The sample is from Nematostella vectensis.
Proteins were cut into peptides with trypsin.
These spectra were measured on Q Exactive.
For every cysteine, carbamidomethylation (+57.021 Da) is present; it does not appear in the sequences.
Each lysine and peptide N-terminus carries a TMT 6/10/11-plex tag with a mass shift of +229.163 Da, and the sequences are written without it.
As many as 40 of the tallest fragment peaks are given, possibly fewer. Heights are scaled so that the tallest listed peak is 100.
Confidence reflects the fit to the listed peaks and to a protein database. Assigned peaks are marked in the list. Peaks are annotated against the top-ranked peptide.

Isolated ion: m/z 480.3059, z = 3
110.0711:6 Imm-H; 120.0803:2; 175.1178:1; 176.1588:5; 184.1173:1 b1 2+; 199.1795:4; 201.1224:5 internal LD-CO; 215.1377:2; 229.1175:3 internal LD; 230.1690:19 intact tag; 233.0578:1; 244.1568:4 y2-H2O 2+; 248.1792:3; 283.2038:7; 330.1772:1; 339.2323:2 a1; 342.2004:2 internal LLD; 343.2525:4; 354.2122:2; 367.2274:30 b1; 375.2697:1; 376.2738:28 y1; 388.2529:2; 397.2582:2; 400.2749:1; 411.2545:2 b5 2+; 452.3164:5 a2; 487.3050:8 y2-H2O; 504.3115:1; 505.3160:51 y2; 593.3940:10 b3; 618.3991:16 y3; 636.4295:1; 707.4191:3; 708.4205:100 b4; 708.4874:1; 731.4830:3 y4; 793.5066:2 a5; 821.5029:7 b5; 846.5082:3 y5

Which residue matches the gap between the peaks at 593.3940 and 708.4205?
Delta = 115.0265; match: aspartate (D) (residue mass 115.0269).

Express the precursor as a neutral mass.
Result 1437.896 Da; calc: (m/z − 1.00728) × 3.

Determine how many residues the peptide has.
Its length is 8 residues.

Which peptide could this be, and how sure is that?
1. HLLDLLEK (confidence 0.99)